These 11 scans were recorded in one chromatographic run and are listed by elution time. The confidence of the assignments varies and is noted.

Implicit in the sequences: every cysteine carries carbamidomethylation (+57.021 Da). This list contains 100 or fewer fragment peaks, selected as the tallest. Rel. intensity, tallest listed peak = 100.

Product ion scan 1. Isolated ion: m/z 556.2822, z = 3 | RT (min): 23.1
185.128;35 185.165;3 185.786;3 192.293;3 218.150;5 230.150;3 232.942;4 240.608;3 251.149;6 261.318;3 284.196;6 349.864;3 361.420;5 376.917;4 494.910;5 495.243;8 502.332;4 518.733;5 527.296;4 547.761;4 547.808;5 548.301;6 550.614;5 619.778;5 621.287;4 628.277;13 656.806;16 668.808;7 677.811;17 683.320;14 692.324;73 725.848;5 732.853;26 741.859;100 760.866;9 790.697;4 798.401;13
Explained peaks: 218.150 is y2, 502.332 is y5, 621.287 is y11 2+, 656.806 is y12 2+, 692.324 is y13 2+, 741.859 is y14 2+, 494.910 is y14 3+, 798.401 is y15 2+, 185.128 is b2, 284.196 is b3, 518.733 is b10 2+, 760.866 is b15 2+, 683.320 is y13-H2O 2+, 732.853 is y14-H2O 2+, 495.243 is y14 3+ iso1
Peptide matches: {"ALVAAEEEGKEKGVAK + a calcium ion in place of two protons (+37.947 Da) (site open)": "90%"}
Protein match: NADH-ubiquinone oxidoreductase-like protein (CTHT_0063510, G0SEF0)
Location: 124-139

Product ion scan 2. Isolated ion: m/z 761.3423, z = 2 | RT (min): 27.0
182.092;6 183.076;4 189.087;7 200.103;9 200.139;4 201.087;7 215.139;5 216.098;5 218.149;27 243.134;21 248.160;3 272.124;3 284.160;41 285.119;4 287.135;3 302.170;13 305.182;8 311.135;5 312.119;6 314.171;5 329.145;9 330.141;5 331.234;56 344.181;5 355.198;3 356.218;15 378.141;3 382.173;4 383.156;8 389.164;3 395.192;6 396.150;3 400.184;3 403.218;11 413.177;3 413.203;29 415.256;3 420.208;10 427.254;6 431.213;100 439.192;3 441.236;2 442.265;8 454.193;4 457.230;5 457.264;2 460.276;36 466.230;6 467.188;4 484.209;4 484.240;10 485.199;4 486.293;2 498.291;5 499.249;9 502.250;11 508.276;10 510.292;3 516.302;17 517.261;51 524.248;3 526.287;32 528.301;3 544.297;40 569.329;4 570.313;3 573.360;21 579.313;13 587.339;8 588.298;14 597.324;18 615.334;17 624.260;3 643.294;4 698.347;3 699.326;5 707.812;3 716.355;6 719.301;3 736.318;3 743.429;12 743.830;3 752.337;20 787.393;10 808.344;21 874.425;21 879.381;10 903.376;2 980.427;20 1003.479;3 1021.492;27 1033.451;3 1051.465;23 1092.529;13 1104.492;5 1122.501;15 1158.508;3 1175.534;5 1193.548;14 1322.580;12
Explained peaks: 624.260 is y6, 808.344 is y8, 879.381 is y9, 980.427 is y10, 1051.465 is y11, 1122.501 is y12, 1193.548 is y13, 1322.580 is y14, 200.103 is b2, 329.145 is b3, 400.184 is b4, 1033.451 is y11-H2O, 1104.492 is y12-H2O, 1175.534 is y13-H2O, 182.092 is b2-H2O, 183.076 is b2-NH3, 311.135 is b3-H2O, 312.119 is b3-NH3, 382.173 is b4-H2O, 383.156 is b4-NH3, 454.193 is b5-NH3, 524.248 is b6-H2O, 752.337 is p-H2O 2+
Peptide matches: {"QAEAAATAPSPSAQEA + a sodium ion in place of a proton (+21.982 Da) (site open)": "90%"}
Protein match: Uncharacterized protein (CTHT_0028990, G0S812)
Location: 79-94

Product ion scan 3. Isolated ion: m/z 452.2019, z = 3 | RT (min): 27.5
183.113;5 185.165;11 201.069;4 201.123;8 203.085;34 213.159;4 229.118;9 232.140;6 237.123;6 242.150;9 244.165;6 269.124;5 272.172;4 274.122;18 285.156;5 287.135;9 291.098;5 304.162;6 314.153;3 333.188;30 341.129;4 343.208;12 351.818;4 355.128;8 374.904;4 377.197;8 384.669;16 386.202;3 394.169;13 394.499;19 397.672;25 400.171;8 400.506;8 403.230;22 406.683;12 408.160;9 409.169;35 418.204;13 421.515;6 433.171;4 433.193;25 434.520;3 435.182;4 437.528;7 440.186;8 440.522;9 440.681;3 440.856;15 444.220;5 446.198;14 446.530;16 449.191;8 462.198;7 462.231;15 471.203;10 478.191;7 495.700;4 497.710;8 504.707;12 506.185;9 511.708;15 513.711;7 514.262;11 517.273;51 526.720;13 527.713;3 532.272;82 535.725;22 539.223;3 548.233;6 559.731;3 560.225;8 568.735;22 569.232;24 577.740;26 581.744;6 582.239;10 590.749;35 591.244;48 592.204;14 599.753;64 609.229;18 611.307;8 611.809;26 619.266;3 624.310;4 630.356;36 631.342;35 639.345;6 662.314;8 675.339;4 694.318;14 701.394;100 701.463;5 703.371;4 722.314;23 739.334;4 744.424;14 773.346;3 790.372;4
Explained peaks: 232.140 is y2, 333.188 is y3, 462.231 is y4, 703.371 is y7, 471.203 is y9 2+, 535.725 is y10 2+, 599.753 is y11 2+, 400.171 is y11 3+, 433.193 is y12 3+, 285.156 is b3, 444.220 is y4-H2O, 462.198 is y9-H2O 2+, 526.720 is y10-H2O 2+, 590.749 is y11-H2O 2+, 591.244 is y11-NH3 2+, 446.198 is p-H2O 3+, 446.530 is p-NH3 3+, 242.150 is int(AGL), 400.506 is y11 3+ iso1
Peptide matches: {"GVQEEAGLAETGR and a calcium ion in place of two protons (+37.947 Da), position not fixed by the fragments": "90%"}
Protein match: ATP synthase subunit alpha (CTHT_0073120, G0SHR7)
Location: 59-71

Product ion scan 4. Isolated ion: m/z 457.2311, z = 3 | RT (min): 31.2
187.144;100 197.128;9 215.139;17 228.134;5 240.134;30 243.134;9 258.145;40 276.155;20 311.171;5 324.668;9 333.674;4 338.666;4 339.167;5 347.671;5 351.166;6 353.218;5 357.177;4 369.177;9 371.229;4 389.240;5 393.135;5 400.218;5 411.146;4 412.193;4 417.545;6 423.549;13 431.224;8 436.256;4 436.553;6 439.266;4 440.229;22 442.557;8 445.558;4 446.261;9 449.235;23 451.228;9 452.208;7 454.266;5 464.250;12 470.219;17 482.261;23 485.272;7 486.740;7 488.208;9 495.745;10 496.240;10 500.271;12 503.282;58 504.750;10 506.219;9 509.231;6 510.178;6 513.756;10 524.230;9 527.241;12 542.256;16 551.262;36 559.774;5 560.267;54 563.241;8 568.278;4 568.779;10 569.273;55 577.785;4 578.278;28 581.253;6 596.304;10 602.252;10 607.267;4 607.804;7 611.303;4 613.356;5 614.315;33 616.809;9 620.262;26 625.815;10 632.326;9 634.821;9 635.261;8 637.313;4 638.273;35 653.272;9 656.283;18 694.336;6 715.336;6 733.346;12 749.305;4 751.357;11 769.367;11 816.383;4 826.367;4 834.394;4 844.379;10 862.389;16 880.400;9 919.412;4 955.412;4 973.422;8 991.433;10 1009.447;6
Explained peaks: 276.155 is y2, 389.240 is y3, 446.261 is y4, 503.282 is y5, 656.283 is y6, 769.367 is y7, 449.235 is y8 2+, 513.756 is y9 2+, 578.278 is y10 2+, 634.821 is y11 2+, 423.549 is y11 3+, 215.139 is b2, 258.145 is y2-H2O, 371.229 is y3-H2O, 485.272 is y5-H2O, 638.273 is y6-H2O, 751.357 is y7-H2O, 440.229 is y8-H2O 2+, 504.750 is y9-H2O 2+, 569.273 is y10-H2O 2+, 625.815 is y11-H2O 2+, 197.128 is b2-H2O, 187.144 is a2, 451.228 is p-H2O 3+, 228.134 is int(GGL), 243.134 is int(LE), 357.177 is int(GGLE), 452.208 is int(KIE[Cation:Al]G), 500.271 is int(LEEK), 524.230 is int(EKIE[Cation:Al])
Peptide matches: {"TLEEKIEGGLEK plus an aluminium ion in place of three protons (+23.958 Da), site not determined": "90%"}
Protein match: NADH-ubiquinone oxidoreductase-like protein (CTHT_0029890, G0S8H4)
Location: 169-180

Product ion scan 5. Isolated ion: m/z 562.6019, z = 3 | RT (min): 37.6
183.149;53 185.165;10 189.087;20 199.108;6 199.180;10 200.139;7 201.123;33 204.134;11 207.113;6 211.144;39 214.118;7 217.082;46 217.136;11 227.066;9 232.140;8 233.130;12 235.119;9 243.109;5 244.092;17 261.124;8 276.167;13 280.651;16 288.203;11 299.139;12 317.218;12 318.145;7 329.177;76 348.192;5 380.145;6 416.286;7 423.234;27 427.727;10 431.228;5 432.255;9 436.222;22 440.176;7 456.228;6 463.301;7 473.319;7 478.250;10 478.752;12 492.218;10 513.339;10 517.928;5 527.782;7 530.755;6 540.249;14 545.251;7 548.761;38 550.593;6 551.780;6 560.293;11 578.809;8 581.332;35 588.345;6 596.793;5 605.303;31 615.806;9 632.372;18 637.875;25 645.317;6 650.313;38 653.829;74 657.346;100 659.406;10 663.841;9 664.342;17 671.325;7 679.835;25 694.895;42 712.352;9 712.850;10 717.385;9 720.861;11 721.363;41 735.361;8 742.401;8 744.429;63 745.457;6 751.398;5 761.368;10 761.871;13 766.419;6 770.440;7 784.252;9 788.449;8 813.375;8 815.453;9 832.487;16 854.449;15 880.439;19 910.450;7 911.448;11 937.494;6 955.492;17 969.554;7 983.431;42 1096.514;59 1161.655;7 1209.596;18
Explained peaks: 276.167 is y2, 423.234 is y3, 560.293 is y4, 280.651 is y4 2+, 657.346 is y5, 329.177 is y5 2+, 983.431 is y8, 492.218 is y8 2+, 1096.514 is y9, 548.761 is y9 2+, 1209.596 is y10, 605.303 is y10 2+, 653.829 is y11 2+, 436.222 is y11 3+, 735.361 is y12 2+, 217.082 is b2, 380.145 is b3, 540.249 is y9-NH3 2+, 596.793 is y10-NH3 2+, 645.317 is y11-NH3 2+, 189.087 is a2, 440.176 is int(ID[Dehydrated]ND), 650.313 is int(PLID[Dehydrated]ND)
Peptide matches: {"TDYPLID[Dehydrated]NDPHFTR": "45%", "TDYPLIDND[Dehydrated]PHFTR": "45%"}
Localization is not certain.
Protein match: NADH-ubiquinone oxidoreductase-like protein (CTHT_0011100, G0S0S8)
Location: 18-31

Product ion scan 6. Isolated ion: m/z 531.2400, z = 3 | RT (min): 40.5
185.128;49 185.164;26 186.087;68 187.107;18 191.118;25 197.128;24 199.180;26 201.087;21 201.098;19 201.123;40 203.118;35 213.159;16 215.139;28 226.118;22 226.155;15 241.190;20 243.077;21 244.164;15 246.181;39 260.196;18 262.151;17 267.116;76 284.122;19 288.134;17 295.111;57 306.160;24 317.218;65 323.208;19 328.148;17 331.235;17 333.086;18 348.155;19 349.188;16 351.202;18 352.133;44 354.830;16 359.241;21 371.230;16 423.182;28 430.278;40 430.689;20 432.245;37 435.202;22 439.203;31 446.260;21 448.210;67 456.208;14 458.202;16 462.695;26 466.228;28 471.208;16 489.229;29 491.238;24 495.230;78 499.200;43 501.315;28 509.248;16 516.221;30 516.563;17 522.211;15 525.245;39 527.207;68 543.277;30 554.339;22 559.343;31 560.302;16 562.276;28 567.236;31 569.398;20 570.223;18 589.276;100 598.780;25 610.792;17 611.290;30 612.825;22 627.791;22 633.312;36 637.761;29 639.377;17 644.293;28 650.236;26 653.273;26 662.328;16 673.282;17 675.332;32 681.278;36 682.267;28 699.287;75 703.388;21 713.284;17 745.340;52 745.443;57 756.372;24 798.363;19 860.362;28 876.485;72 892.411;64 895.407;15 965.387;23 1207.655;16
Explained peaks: 246.181 is y2, 317.218 is y3, 432.245 is y4, 560.302 is y5, 699.287 is y6, 798.363 is y7, 895.407 is y8, 448.210 is y8 2+, 525.245 is y10 2+, 598.780 is y11 2+, 295.111 is b2, 543.277 is y5-NH3, 681.278 is y6-H2O, 682.267 is y6-NH3, 439.203 is y8-H2O 2+, 267.116 is a2, 351.202 is int(PGPV), 650.236 is int(PVD[Cation:Al]QDA)
Peptide matches: {"M[Oxidation]FTFPGPVDQDAVK, carrying an aluminium ion in place of three protons (+23.958 Da) at an undetermined site": "90%"}
Protein match: Putative heat shock protein (CTHT_0042100, G0SAF6)
Location: 155-168

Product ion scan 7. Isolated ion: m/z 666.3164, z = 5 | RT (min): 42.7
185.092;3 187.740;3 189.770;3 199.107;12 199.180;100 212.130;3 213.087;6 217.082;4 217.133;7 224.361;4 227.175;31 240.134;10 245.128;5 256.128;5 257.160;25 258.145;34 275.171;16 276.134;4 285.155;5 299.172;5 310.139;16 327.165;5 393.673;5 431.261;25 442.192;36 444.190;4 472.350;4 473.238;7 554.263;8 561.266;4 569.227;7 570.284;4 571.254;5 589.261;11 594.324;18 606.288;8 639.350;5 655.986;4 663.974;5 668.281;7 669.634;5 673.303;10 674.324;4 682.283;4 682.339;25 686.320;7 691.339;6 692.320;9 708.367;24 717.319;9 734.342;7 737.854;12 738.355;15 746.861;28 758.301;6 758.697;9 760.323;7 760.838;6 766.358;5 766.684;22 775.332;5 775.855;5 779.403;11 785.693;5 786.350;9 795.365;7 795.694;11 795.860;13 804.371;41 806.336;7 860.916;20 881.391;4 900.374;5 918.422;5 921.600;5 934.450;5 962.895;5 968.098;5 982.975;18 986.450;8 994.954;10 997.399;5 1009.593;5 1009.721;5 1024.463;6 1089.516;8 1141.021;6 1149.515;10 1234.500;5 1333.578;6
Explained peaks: 275.171 is y2, 431.261 is y4, 594.324 is y5, 708.367 is y6, 779.403 is y7, 682.339 is y13 2+, 746.861 is y14 2+, 804.371 is y15 2+, 860.916 is y16 2+, 934.450 is y17 2+, 982.975 is y18 2+, 1149.515 is y21 2+, 766.684 is y21 3+, 795.694 is y22 3+, 227.175 is b2, 257.160 is y2-H2O, 258.145 is y2-NH3, 691.339 is y6-NH3, 737.854 is y14-H2O 2+, 795.365 is y15-H2O 2+, 795.860 is y15-NH3 2+, 199.180 is a2, 185.092 is int(SP), 199.107 is int(PT), 217.133 is int(PF-CO), 245.128 is int(PF), 256.128 is int(PTG), 276.134 is int(FQ), 285.155 is int(GVQ), 327.165 is int(PTGA), 442.192 is int(PTGAD), 473.238 is int(PFID), 589.261 is int(PTGADF), 738.355 is y14-H2O 2+ iso1
Peptide matches: {"LIPTGADFQSPPDPFIDEGARDNAANYGVQK and an aluminium ion in place of three protons (+23.958 Da), position not fixed by the fragments": "90%"}
Protein match: NADH-ubiquinone oxidoreductase 49 kDa subunit-like protein (CTHT_0057080, G0SCG0)
Location: 68-98

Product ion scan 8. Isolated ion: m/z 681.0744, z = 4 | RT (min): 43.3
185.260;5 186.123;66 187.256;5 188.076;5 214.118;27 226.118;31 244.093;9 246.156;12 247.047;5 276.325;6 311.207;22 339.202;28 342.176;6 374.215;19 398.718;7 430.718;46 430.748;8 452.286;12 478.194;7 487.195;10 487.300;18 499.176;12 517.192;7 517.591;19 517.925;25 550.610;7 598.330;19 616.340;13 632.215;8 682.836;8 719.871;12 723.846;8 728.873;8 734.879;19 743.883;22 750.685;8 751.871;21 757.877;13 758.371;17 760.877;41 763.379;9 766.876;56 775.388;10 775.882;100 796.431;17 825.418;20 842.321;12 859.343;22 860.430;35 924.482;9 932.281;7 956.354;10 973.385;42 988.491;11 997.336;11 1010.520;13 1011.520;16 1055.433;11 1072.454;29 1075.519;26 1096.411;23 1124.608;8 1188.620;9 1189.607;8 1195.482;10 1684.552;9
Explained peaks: no assignments
Peptide matches: unknown

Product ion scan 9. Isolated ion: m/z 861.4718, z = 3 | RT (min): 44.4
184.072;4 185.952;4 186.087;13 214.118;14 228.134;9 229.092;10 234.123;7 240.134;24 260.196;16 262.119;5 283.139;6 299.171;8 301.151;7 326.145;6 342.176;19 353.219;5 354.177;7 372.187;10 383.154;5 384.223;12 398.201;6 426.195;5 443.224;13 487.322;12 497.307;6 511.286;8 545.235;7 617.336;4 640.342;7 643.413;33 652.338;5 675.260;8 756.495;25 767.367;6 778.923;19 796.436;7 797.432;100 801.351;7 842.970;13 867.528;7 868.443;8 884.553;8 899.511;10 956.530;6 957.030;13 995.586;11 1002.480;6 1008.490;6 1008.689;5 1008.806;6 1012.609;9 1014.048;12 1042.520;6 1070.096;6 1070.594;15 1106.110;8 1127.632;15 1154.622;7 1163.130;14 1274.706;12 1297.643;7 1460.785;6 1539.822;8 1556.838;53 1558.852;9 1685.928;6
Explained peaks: 260.196 is y2, 487.322 is y4, 643.413 is y6, 756.495 is y7, 884.553 is y8, 1012.609 is y9, 1127.632 is y10, 1274.706 is y11, 1556.838 is y14, 778.923 is y14 2+, 842.970 is y15 2+, 899.511 is y16 2+, 957.030 is y17 2+, 1014.048 is y18 2+, 1070.594 is y19 2+, 1106.110 is y20 2+, 1163.130 is y21 2+, 372.187 is b4, 443.224 is b5, 867.528 is y8-NH3, 995.586 is y9-NH3, 1539.822 is y14-NH3, 1154.622 is y21-NH3 2+, 240.134 is b3-H2O, 354.177 is b4-H2O, 426.195 is b5-NH3, 652.338 is b7-H2O, 767.367 is b8-H2O, 186.087 is int(NA), 214.118 is int(VN), 228.134 is int(LN), 234.123 is int(NF-CO), 262.119 is int(NF), 283.139 is int(PAN), 299.171 is int(NAL), 301.151 is int(SVN), 384.223 is int(LGVN), 545.235 is int(PANFD)
Peptide matches: {"ASVNALNN[Deamidated]LKPANFDQQLGVNIIK": "65%", "ASVNALN[Deamidated]NLKPANFDQQLGVNIIK": "35%"}
Localization is not certain.
Protein match: Mitochondrial heat shock protein 60-like protein (CTHT_0006080, G0RYB3)
Location: 449-472

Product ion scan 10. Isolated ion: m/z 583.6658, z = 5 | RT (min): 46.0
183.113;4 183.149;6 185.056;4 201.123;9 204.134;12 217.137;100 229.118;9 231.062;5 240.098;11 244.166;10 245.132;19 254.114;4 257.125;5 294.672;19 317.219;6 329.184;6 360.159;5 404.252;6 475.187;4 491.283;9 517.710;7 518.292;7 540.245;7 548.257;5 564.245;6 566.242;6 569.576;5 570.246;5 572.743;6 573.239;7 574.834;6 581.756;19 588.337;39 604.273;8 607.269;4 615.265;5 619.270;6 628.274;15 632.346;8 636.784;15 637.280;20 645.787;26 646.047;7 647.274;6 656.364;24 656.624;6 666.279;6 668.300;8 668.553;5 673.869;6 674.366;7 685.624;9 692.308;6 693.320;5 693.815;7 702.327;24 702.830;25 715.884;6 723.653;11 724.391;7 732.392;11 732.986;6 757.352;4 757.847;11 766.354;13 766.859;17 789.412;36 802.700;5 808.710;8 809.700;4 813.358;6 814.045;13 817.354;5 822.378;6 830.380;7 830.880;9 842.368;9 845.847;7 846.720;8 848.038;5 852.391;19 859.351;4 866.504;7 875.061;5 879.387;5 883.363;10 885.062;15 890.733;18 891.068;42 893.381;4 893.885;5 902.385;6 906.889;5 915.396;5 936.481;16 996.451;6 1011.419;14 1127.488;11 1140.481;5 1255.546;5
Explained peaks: no assignments
Peptide matches: no peptide assigned

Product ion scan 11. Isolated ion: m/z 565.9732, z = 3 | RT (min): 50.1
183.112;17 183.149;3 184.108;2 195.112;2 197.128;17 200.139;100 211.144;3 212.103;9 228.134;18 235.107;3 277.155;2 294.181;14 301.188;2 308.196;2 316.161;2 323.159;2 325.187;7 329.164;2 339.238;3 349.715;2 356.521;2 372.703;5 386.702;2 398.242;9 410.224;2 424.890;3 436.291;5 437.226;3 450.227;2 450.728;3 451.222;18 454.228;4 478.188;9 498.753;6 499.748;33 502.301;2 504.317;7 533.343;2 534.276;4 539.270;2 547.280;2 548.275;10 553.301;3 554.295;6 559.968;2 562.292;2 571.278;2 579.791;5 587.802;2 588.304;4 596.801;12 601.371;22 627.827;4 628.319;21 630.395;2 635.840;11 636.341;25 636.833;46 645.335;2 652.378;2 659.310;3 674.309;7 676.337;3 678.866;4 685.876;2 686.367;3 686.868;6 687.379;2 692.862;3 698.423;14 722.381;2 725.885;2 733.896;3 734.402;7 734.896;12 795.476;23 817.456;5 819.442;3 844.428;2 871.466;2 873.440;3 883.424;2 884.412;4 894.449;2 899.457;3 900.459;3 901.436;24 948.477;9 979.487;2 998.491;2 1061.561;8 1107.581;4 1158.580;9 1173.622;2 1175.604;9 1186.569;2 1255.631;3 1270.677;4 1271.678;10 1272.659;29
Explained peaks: 294.181 is y2, 504.317 is y4, 601.371 is y5, 301.188 is y5 2+, 698.423 is y6, 349.715 is y6 2+, 795.476 is y7, 398.242 is y7 2+, 948.477 is y8, 1061.561 is y9, 1175.604 is y10, 588.304 is y10 2+, 1272.659 is y11, 636.833 is y11 2+, 686.367 is y12 2+, 734.896 is y13 2+, 228.134 is b2, 325.187 is b3, 901.436 is b8, 998.491 is b9, 277.155 is y2-NH3, 1158.580 is y10-NH3, 579.791 is y10-NH3 2+, 1255.631 is y11-NH3, 627.827 is y11-H2O 2+, 628.319 is y11-NH3 2+, 725.885 is y13-H2O 2+, 883.424 is b8-H2O, 884.412 is b8-NH3, 200.139 is a2, 873.440 is a8, 559.968 is p-H2O 3+, 183.149 is int(LP-CO), 184.108 is int(PN-CO), 195.112 is int(PP), 197.128 is int(PV), 211.144 is int(LP), 212.103 is int(PN), 308.196 is int(PPL), 339.238 is int(PLK), 436.291 is int(PPLK), 478.188 is int(PNLE[Cation:Al]), 502.301 is int(PPPPL), 533.343 is int(PPPLK), 630.395 is int(PPPPLK), 674.309 is int(PVPNLE[Cation:Al])
Peptide matches: {"NLPVPNLEPPPPLKF plus an aluminium ion in place of three protons (+23.958 Da), site not determined": "90%"}
Protein match: NADH dehydrogenase [ubiquinone] 1 beta subcomplex subunit 9 (CTHT_0048190, G0SAY0)
Location: 85-99

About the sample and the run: Source organism: Thermochaetoides thermophila. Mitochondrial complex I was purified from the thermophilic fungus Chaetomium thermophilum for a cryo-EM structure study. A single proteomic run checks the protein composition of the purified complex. Sample conditions: material: purified mitochondrial complex I. Protease used: trypsin. Instrument used: Orbitrap Fusion Lumos. Fragmentation used: HCD.